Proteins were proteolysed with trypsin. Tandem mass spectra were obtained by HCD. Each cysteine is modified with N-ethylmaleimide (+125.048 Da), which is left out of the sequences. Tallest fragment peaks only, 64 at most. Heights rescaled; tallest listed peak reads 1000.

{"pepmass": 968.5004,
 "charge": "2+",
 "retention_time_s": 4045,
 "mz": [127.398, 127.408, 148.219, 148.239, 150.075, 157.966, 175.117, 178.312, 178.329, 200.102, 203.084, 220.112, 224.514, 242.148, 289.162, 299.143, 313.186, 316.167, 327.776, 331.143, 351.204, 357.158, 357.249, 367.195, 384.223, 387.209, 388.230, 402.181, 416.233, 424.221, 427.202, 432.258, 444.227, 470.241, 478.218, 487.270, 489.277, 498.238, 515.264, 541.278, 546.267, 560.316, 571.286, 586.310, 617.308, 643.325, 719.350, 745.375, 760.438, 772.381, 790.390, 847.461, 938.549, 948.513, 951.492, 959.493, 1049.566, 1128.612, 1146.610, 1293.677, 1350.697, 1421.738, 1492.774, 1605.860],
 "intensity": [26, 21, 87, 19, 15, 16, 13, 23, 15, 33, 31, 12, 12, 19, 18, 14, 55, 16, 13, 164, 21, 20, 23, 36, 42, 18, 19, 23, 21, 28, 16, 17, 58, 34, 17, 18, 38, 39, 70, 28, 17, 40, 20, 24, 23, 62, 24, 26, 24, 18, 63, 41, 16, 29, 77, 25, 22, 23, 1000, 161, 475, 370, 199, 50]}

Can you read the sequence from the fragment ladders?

Precursor m/z 968.5004, charge 2+, neutral mass 1934.986 Da.

Starting from water plus a proton (19.018), the y series reads from the C-terminus:
y1 175.117: +156.099 = R
y2 289.162: +114.045 = N
y3 388.230: +99.068 = V
y4 489.277: +101.047 = T
y5 560.316: +71.039 = A
y7 760.438: +200.122 = a mass that would fit L/I + S, or T + V
y8 847.461: +87.023 = S
y9 948.513: +101.052 = T
y10 1049.566: +101.053 = T
y11 1146.610: +97.044 = P
y12 1293.677: +147.067 = F
y13 1350.697: +57.020 = G
y14 1421.738: +71.041 = A
y15 1492.774: +71.036 = A
y16 1605.860: +113.086 = L/I
Last y ion to whole peptide (MH+): 330.13 = an open gap

b ladder, read from the N-terminal end, beginning with a proton (1.007):
b2 203.084: +202.077 = a mass that would fit A + M, or D + S, or T + T
b3 331.143: +128.059 = Q
b4 444.227: +113.084 = L/I
b5 515.264: +71.037 = A
b? 643.325: +128.061 = a mass that would fit Q, or A + G
b? 790.390: +147.065 = F

From these steps alone: [202.077 Da]QLAAGFPTTS[200.122 Da]ATVNR. L stands for leucine or isoleucine, which have the same mass.

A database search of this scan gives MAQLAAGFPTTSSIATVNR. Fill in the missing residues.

- MA: calculated 202.078, observed 202.077
- SI: calculated 200.116, observed 200.122
Total: 1934.988 Da calculated, 1934.986 Da from the precursor.

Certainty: 0.99
Fragment annotation: y1 (175.12), internal-AQ (200.10), b2 (203.08), internal-QL (242.15), y2 (289.16), internal-AQL (313.19), b3 (331.14), internal-AQLA (384.22), y3 (388.23), a4 (416.23), b4-NH3 (427.20), b4 (444.23), a5 (487.27), y4 (489.28), b5-NH3 (498.24), b5 (515.26), y5 (560.32), b7 (643.33), y7 (760.44), b8-H2O (772.38), b8 (790.39), y8 (847.46), y9 (948.51), parent-H2O 2+ (959.49), y10 (1049.57), y11 (1146.61), y12 (1293.68), y13 (1350.70), y14 (1421.74), y15 (1492.77), y16 (1605.86)